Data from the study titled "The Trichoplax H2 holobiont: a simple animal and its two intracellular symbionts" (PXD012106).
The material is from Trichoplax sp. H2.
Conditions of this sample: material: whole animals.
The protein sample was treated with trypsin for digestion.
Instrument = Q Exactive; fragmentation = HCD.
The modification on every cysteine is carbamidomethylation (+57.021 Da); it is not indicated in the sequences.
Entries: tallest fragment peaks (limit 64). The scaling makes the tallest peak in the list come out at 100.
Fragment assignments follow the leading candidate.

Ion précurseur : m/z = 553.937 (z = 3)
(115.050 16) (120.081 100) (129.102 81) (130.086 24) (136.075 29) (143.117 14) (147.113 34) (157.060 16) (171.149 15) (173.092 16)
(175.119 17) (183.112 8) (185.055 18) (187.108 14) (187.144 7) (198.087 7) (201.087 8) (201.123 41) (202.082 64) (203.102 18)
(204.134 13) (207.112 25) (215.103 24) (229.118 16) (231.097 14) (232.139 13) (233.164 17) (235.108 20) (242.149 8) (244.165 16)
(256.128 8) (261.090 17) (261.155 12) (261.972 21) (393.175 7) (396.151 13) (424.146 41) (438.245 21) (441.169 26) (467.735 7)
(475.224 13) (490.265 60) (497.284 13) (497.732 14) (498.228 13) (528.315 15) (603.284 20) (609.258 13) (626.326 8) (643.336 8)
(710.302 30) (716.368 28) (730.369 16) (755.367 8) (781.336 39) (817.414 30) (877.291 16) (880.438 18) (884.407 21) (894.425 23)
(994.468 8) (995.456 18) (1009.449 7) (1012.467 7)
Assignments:
120.081,imm. F
129.102,y1-H2O
130.086,y1-NH3
147.113,y1
185.055,b2-NH3
187.108,y2-NH3
202.082,b2
204.134,y2
438.245,y4
497.732,y9-H2O^2+
498.228,y9-NH3^2+
626.326,y6
755.367,y7
884.407,y8
1012.467,y9
Possible peptides:
* SNVSFIQEESTPHGK (confidence 0.99)
Mods: none; Chemical formula: C71H110N20O26; Calculated mass: 1658.7900 Da; Intensity explained: 33%; Neutral mass: 1658.789 Da; Order not fixed by the main ion series: S1-N2, V3-I6, S10-T11, P12-H13